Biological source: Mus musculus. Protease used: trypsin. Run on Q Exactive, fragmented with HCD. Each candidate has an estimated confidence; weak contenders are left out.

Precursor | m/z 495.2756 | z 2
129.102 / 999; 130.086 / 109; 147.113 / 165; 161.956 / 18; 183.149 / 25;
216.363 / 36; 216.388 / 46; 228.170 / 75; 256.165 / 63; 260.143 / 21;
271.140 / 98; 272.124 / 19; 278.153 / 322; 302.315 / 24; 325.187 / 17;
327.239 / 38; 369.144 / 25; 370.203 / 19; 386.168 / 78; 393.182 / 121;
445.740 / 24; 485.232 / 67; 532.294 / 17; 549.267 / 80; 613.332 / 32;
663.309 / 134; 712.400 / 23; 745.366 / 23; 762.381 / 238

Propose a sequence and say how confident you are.
1. VKVNGVDMK (almost certain)

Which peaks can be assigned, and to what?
{"y1+": 147.113, "y2+": 278.153, "y3+": 393.182, "y5+": 549.267, "y6+": 663.309, "y7+": 762.381, "y8++": 445.740, "b2+": 228.170, "b3+": 327.239, "b7+": 712.400, "y1-H2O+": 129.102, "y1-NH3+": 130.086, "y2-H2O+": 260.143, "y7-NH3+": 745.366, "internal-VNG": 271.140, "internal-GVD": 272.124, "internal-NGVD": 386.168}

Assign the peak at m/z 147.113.
That's y1+ at m/z 147.113, in other words the last residue (K), charge 1+.

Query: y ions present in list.
y1, y2, y3, y5, y6, y7 and y8.